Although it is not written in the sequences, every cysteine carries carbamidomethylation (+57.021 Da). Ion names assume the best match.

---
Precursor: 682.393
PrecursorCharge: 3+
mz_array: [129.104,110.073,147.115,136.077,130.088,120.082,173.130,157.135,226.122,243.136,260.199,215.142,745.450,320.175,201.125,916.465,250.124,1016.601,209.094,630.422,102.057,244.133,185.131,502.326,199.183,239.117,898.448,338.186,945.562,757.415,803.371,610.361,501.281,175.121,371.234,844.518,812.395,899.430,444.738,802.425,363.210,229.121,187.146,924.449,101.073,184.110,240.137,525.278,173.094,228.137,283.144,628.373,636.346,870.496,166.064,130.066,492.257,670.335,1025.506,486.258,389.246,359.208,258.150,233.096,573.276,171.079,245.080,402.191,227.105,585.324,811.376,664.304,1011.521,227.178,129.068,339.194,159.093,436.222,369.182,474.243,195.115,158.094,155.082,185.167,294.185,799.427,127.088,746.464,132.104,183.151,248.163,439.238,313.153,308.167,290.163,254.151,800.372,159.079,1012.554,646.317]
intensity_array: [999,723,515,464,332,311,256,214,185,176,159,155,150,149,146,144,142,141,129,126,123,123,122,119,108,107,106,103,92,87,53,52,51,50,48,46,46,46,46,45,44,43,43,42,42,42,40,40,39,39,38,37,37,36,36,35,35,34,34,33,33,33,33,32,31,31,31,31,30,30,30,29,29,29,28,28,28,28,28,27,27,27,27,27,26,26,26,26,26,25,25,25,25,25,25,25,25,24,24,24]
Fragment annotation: none
Top hit: unidentified
Precursor neutral mass: 2044.157 Da

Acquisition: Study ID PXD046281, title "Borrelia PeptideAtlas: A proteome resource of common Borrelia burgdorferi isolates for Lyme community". The sample derives from Borreliella burgdorferi. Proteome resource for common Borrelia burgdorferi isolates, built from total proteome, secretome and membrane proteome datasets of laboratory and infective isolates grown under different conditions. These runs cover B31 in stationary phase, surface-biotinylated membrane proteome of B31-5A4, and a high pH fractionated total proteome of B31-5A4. Sample details: strain: B31; time: stationary phase; method: Q Exactive.